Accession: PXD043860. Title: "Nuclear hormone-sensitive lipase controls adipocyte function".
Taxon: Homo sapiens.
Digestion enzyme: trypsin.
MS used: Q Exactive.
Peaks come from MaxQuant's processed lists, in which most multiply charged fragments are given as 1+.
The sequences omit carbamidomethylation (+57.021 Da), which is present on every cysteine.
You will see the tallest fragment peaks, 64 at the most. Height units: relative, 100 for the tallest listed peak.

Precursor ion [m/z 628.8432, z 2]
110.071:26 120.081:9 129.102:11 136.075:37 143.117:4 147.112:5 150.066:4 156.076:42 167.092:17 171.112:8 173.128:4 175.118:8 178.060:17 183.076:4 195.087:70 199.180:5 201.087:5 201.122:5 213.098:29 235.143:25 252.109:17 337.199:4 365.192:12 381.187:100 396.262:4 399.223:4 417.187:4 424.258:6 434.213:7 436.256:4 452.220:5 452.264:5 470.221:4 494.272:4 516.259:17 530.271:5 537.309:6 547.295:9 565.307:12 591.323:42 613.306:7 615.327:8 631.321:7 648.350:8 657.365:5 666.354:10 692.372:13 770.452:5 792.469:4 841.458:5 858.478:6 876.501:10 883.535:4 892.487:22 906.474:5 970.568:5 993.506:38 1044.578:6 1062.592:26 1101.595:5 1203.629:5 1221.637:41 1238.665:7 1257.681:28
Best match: GHGLSITPLPAGH, very high, 99%
Chemical formula: C56H89N17O16
Error: +3.6 ppm
Cleavages seen: 10 of 12
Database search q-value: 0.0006
Species: Homo sapiens
Order not shown by the fragments: G1-H2, P10-A11
Peak assignments:
imm(H): 110.071
GL-CO internal: 143.117
y1: 156.076
a2: 167.092
GL internal: 171.112
LS-CO internal: 173.128
b2: 195.087
LS internal: 201.122
y2: 213.098
b3: 252.109
a4: 337.199
b4: 365.192
y4: 381.187
SITP internal: 399.223
b5-H2O: 434.213
PLPAG internal: 436.256
b5: 452.220
y5: 494.272
a6: 537.309
b6-H2O: 547.295
b6: 565.307
y6: 591.323
b7-H2O: 648.350
b7: 666.354
y7: 692.372
b9-H2O: 858.478
y9: 892.487
b11: 1044.578
y11: 1062.592
b12: 1101.595